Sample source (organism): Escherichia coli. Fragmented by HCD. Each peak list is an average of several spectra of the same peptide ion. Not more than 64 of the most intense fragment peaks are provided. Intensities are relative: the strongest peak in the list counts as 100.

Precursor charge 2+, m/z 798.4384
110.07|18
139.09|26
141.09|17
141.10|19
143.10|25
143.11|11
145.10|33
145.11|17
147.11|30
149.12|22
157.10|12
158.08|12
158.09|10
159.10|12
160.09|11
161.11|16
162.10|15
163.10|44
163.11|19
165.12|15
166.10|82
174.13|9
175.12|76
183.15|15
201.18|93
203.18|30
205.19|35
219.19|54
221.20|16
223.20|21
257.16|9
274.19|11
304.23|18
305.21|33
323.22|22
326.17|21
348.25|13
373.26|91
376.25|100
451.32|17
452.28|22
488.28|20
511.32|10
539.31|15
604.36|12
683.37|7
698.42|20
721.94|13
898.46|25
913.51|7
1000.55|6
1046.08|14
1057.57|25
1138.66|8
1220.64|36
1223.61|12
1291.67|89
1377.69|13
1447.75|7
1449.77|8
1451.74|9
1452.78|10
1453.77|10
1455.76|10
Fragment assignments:
mz,ion
376.25,b(1)
373.26,y(3)
175.12,y(1)
1220.64,y(11)
305.21,whole tag
1057.57,y(10)
898.46,b(6)
326.17,internal PIN[+0.9840]
488.28,y(4)
698.42,y(6)
539.31,b(2)
348.25,a(1)
1223.61,b(9)
274.19,y(2)
158.09,y(1)-NH3
511.32,a(2)
257.16,y(2)-NH3
683.37,b(4)
913.51,y(8)
1000.55,y(9)
Peptide call: [+304.2054]-AYGSTNPIN[+0.9840]VVR
Conf.: 99%
Modified residues: an iTRAQ 8-plex tag on the N-terminus and deamidation on N9; Intensity explained: 35%; Protein's organism: Escherichia coli